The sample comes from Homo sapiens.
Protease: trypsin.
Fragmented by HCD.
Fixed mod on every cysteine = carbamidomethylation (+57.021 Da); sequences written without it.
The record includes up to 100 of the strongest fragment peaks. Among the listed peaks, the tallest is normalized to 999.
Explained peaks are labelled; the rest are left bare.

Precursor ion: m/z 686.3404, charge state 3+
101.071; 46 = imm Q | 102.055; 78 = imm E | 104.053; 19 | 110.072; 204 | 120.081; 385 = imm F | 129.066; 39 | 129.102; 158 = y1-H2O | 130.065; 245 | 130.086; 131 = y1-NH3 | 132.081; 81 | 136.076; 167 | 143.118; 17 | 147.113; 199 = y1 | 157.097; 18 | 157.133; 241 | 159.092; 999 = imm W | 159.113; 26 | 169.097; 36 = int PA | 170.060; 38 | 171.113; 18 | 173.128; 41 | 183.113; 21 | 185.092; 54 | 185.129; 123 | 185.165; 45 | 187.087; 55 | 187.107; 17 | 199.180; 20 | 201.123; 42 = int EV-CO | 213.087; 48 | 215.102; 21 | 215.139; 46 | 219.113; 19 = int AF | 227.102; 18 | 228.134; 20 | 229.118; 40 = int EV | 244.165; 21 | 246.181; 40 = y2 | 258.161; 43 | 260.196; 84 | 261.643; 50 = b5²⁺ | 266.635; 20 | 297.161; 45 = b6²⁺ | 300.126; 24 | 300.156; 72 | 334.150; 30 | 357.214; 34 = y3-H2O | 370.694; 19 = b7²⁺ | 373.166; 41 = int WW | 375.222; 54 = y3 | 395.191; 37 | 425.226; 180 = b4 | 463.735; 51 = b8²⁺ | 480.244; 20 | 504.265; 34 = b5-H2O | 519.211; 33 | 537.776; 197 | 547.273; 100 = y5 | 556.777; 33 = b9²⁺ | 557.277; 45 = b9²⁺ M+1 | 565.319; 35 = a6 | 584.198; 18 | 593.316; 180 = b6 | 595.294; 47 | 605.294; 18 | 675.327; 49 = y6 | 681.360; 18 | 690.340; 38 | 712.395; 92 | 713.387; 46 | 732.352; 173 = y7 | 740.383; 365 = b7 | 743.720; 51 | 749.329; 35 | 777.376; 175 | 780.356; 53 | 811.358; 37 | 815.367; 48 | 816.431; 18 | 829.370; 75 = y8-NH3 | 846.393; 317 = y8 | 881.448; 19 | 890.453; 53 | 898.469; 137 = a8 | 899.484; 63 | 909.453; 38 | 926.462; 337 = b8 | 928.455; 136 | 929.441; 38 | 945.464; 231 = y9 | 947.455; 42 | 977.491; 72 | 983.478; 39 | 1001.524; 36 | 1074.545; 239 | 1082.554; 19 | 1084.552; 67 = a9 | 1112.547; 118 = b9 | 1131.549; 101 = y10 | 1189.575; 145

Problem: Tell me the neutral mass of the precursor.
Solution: Subtract 1.00728 from the m/z and multiply the result by 3: 2055.999 Da.

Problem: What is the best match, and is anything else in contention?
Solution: RGPNPAFWWVNGQGDEVK (prob. 0.99)

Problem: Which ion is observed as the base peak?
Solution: You are looking at imm W at m/z 159.092, which corresponds to the immonium ion of tryptophan.

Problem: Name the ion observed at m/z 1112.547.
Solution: m/z 1112.547 is b9: the first 9 residues (RGPNPAFWW), charge 1+.

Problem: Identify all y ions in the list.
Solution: y1, y2, y3, y5, y6, y7, y8, y9 and y10.